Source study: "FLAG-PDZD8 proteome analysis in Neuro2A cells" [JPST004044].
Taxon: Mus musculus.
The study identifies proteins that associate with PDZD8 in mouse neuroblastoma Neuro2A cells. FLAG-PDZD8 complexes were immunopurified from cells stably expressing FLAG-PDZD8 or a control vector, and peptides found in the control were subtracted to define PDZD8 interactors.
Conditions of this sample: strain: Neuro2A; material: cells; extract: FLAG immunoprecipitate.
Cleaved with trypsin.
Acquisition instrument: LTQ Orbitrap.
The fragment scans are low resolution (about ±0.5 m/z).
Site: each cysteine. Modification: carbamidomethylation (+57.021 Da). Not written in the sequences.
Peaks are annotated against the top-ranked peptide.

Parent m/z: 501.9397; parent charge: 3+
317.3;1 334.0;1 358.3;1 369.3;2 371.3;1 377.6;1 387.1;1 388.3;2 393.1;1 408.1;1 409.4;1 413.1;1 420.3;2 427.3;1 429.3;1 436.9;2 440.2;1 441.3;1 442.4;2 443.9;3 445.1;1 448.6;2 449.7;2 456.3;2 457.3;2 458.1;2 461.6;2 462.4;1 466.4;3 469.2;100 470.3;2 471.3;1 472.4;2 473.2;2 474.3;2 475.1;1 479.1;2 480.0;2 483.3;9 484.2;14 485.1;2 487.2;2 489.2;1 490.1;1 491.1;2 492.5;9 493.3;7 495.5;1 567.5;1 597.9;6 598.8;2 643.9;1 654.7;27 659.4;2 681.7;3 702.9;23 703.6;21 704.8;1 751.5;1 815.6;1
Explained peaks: 597.9 = y_10++ | 654.7 = y_11++ +I | 702.9 = y_12++ +P
Putative IDs:
1. VPIEEAAKVYQEK - highly likely, 85%
PTMs: none
Monoisotopic mass: 1502.7981 Da
Bond coverage: 3 of 12
Taxon: Mus musculus
Precursor neutral mass: 1502.797 Da
Stretches of unproven order: E4-K13